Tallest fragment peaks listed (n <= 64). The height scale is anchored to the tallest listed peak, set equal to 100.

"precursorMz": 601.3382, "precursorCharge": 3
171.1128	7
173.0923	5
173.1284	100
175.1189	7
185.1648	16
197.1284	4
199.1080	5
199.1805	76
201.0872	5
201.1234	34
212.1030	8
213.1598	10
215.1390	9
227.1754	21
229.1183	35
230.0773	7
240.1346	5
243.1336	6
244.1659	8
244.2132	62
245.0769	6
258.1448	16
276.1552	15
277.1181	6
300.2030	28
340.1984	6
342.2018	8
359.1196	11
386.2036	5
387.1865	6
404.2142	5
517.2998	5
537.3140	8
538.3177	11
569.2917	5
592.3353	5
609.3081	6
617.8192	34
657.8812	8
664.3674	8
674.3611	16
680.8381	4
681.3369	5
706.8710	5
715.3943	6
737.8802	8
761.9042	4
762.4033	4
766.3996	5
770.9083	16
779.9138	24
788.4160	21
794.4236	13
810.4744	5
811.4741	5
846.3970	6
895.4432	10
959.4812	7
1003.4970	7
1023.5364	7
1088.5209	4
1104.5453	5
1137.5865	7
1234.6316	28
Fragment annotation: a2 = 199.1805, b2 = 227.1754, y2-H2O = 258.1448, y2 = 276.1552, int PNK = 340.1984, int IVE = 342.2018, int KEE = 387.1865, y9^2 = 569.2917, y10-NH3^2 = 609.3081, y10^2 = 617.8192, y11^2 = 674.3611, y6 = 766.3996, y13^2 = 788.4160, y7 = 895.4432, y8 = 1023.5364, y9 = 1137.5865, y10 = 1234.6316
Proposed sequence: LIVELPNKEETFIEK
Estimated probability: 0.99
Mods: none; Elemental formula: C83H136N18O26; Calculated mass: 1800.9873 Da; Backbone bonds with an ion: 8 of 14

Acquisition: Taxonomy: Entamoeba histolytica HM-1:IMSS. Recorded for this sample: strain: HM-1:IMSS; material: trophozoites; genotype: empty vector (pEhEx-HA mock); treatment: DSP crosslinking; medium: BIS medium; extract: anti-HA co-immunoprecipitation eluate. Protein cleavage by trypsin. Data were collected on Orbitrap Fusion Lumos.